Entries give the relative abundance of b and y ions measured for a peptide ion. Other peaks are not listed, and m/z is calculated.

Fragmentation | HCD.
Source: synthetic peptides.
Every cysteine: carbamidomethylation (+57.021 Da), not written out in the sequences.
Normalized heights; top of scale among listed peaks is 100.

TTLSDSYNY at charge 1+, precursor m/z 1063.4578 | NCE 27
203.103	47	b2
296.124	100	y2
316.187	19	b3
403.219	35	b4
459.187	27	y3
518.246	69	b5
546.219	18	y4
605.278	73	b6
748.278	35	y6
768.341	51	b7
861.362	44	y7
882.384	47	b8

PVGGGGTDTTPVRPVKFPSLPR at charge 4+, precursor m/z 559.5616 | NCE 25
175.119	1	y1
197.128	35	b2
254.150	5	b3
272.172	1	y2
285.174	40	y5(2+)
311.171	2	b4
358.708	20	y6(2+)
368.193	1	b5
385.256	2	y3
422.756	1	y7(2+)
425.214	1	b6
464.954	9	y12(3+)
472.288	6	y4
472.290	6	y8(2+)
498.637	2	y13(3+)
526.262	1	b7
532.319	11	y14(3+)
556.302	21	b17(3+)
569.341	39	y5
570.661	2	y15(3+)
588.653	3	b18(3+)
598.867	1	y10(2+)
604.344	2	y16(3+)
623.351	2	y17(3+)
641.289	9	b8
661.365	8	y19(3+)
680.373	100	y20(3+)
696.367	2	b15(2+)
696.927	42	y12(2+)
713.395	14	y21(3+)
716.409	3	y6
742.337	3	b9
747.451	5	y13(2+)
760.415	14	b16(2+)
797.975	5	y14(2+)
833.949	8	b17(2+)
855.489	4	y15(2+)
906.012	1	y16(2+)

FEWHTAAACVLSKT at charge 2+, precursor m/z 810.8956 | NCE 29
248.160	79	y2
277.118	40	b2
335.193	82	y3
448.277	45	y4
457.711	5	b8(2+)
463.198	15	b3
537.727	27	b9(2+)
547.345	11	y5
579.800	60	y11(2+)
587.261	12	b10(2+)
600.257	52	b4
643.803	5	b11(2+)
672.840	77	y12(2+)
701.304	50	b5
707.376	18	y6
737.361	11	y13(2+)
751.366	9	b13(2+)
772.341	40	b6
778.413	22	y7
843.378	50	b7
849.450	31	y8
914.416	57	b8
920.487	58	y9
1021.535	100	y10
1074.446	68	b9
1158.594	49	y11
1173.515	81	b10
1286.599	59	b11
1344.673	11	y12
1373.631	30	b12

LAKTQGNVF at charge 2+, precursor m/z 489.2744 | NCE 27
166.086	100	y1
185.128	25	b2
265.155	24	y2
313.223	4	b3
357.201	45	b7(2+)
406.735	24	b8(2+)
414.271	5	b4
436.219	2	y4
542.330	10	b5
599.351	8	b6
665.325	5	y6
713.394	84	b7
793.420	48	y7
812.462	45	b8
864.457	29	y8

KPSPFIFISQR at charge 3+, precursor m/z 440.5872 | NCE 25
157.097	1	b3(2+)
175.119	7	y1
195.608	2	y3(2+)
226.155	4	b2
252.150	6	y4(2+)
279.158	1	b5(2+)
303.178	7	y2
313.187	2	b3
325.685	12	y5(2+)
335.700	2	b6(2+)
390.210	100	y3
409.234	2	b7(2+)
410.240	6	b4
503.294	79	y4
504.287	15	y8(2+)
509.292	1	b9(2+)
557.308	76	b5
650.362	72	y5
670.392	74	b6
763.446	4	y6
817.461	35	b7
930.545	1	b8

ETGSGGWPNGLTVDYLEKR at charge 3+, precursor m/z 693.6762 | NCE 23
175.119	1	y1
231.098	6	b2
288.119	1	b3
303.214	1	y2
354.706	1	y5(2+)
375.151	1	b4
432.173	1	b5
461.753	1	y7(2+)
489.194	1	b6
512.277	2	y8(2+)
545.341	1	y4
597.330	2	y10(2+)
654.351	2	y11(2+)
675.273	2	b7
702.878	100	y12(2+)
708.404	1	y5
795.917	14	y13(2+)
823.431	1	y6
824.428	22	y14(2+)
852.939	25	y15(2+)
896.455	6	y16(2+)
922.499	1	y7
924.966	22	y17(2+)
975.489	1	y18(2+)
1023.547	2	y8
1193.652	1	y10
1404.748	1	y12

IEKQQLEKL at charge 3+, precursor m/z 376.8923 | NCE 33
132.102	30	y1
243.134	27	b2
250.147	1	b4(2+)
260.197	100	y2
314.177	2	b5(2+)
370.719	5	b6(2+)
371.229	37	b3
379.724	1	y6(2+)
389.239	35	y3
443.771	19	y7(2+)
499.287	33	b4
502.324	24	y4
508.293	12	y8(2+)
627.346	26	b5
630.382	14	y5
740.430	19	b6
758.441	18	y6
886.536	1	y7